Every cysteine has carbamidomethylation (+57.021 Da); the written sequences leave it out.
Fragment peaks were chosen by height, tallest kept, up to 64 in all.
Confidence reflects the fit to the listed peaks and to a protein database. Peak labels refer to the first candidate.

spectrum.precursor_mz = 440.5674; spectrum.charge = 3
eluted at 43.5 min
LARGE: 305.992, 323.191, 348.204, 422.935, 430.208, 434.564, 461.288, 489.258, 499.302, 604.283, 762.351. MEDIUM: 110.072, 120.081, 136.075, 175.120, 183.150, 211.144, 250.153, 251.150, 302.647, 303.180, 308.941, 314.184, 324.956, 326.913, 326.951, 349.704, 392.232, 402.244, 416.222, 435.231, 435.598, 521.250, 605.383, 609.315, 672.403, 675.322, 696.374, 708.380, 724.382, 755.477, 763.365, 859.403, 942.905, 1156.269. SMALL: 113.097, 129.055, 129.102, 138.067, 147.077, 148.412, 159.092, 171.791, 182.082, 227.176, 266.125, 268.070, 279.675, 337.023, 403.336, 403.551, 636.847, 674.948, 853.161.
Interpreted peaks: 110.072 [Imm-H], 159.092 [Imm-W], 175.120 [y1], 183.150 [a2], 211.144 [b2], 251.150 [internal LH], 279.675 [b5^2+], 302.647 [y4^2+], 303.180 [y2], 314.184 [b6-H2O^2+], 323.191 [b6^2+], 348.204 [b3], 349.704 [b7-H2O^2+], 416.222 [b8^2+], 430.208 [y7^2+], 434.564 [precursor-H2O^3+], 461.288 [b4], 489.258 [y3], 604.283 [y4], 675.322 [y5], 762.351 [y6], 859.403 [y7]
Proposed peptide: PLHLPSADWQR
Confidence: confident
PTMs: none
Chemical formula: C60H90N18O16
Theoretical neutral mass: 1318.6782 Da
Explained intensity: 55%
Protein match: Fanconi anemia group A protein (FANCA, O15360)
Residues: 895-905
Measured neutral mass: 1318.680 Da
Order taken from the database: P1-L2

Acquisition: Material from Homo sapiens was analysed. Peptides were produced with trypsin as the protease. Acquired with HCD fragmentation.